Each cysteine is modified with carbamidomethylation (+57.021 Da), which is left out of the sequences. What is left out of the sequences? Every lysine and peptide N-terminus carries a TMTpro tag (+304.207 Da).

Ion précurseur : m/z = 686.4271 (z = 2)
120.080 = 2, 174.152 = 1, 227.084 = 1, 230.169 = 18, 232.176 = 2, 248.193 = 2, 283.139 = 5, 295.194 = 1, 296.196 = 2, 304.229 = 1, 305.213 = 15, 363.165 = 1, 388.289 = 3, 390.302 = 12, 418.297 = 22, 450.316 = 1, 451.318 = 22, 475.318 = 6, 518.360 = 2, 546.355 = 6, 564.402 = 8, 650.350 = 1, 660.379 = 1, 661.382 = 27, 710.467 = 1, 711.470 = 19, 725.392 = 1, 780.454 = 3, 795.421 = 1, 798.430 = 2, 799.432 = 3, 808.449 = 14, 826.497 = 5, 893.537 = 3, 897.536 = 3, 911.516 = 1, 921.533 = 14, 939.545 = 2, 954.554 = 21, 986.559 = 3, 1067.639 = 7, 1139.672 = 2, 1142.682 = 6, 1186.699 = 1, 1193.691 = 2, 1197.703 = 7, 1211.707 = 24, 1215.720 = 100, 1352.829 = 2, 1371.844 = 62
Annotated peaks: 451.318 (y1), 564.402 (y2), 711.470 (y3), 826.497 (y4), 897.536 (y5), 954.554 (y6), 418.297 (b1), 475.318 (b2), 546.355 (b3), 661.382 (b4), 808.449 (b5), 921.533 (b6), 390.302 (a1), 518.360 (a3), 780.454 (a5), 893.537 (a6), 1371.844 (precursor), 120.080 (F immonium), 305.213 (intact tag)
Peptide: IGADFLK
Conf.: near certain
PTMs: only the fixed ones
Chemical formula: C52[13C]14H108N10[15N]4O16
Intensity explained: 56%
Cleavages seen: 6 of 6
Precursor neutral mass: 1370.840 Da
Order not fixed by the main ion series: none

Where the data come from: Digestion was done with trypsin. The instrument was Orbitrap Exploris 480. The software merged each recognised isotope cluster into one peak at charge 1.